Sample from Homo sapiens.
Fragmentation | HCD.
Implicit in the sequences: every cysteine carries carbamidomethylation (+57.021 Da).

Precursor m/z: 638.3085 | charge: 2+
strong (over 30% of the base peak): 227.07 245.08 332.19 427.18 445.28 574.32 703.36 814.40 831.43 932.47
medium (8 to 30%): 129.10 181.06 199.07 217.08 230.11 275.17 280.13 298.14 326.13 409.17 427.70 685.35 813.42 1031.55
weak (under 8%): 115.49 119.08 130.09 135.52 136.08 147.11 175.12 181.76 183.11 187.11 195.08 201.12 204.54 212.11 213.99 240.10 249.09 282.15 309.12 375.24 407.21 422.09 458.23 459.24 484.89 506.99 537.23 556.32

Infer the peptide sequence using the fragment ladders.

Given a precursor m/z of 638.3085 and a charge of 2+, the neutral mass equals 1274.602 Da.

y ions read from the C-terminal end; the starting point is water plus a proton (19.018):
y1 147.11: +128.09 = K
y ion 275.17: +128.06 = a gap that fits Q, or A + G (order open)
y ion 332.19: +57.02 = G
y ion 445.28: +113.09 = L/I
y ion 574.32: +129.04 = E
y ion 703.36: +129.04 = E
y ion 831.43: +128.07 = Q
y ion 932.47: +101.04 = T
y ion 1031.55: +99.08 = V
Step from the final y ion to the whole peptide (MH+): 244.06 = a gap that fits D + E (order open)

Reading, N- to C-terminus: [244.06 Da]VTQEELG[128.06 Da]K (unresolved stretches are given as masses). Leu and Ile weigh the same, so both are written L.

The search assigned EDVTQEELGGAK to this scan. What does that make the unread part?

- ED: calculated 244.070, observed 244.06
- GA: calculated 128.059, observed 128.06
Peptide mass: 1274.599 Da (calculated).

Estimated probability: 0.99
Labelled peaks: 147.11: y1 | 275.17: y3 | 332.19: y4 | 445.28: y5 | 574.32: y6 | 703.36: y7 | 831.43: y8 | 932.47: y9 | 1031.55: y10 | 245.08: b2 | 129.10: y1-H2O | 130.09: y1-NH3 | 201.12: y2-NH3 | 556.32: y6-H2O | 685.35: y7-H2O | 813.42: y8-H2O | 814.40: y8-NH3 | 407.21: y8-H2O++ | 458.23: y9-NH3++ | 227.07: b2-H2O | 326.13: b3-H2O | 427.18: b4-H2O | 217.08: a2 | 212.11: int(TQ-H2O) | 230.11: int(TQ)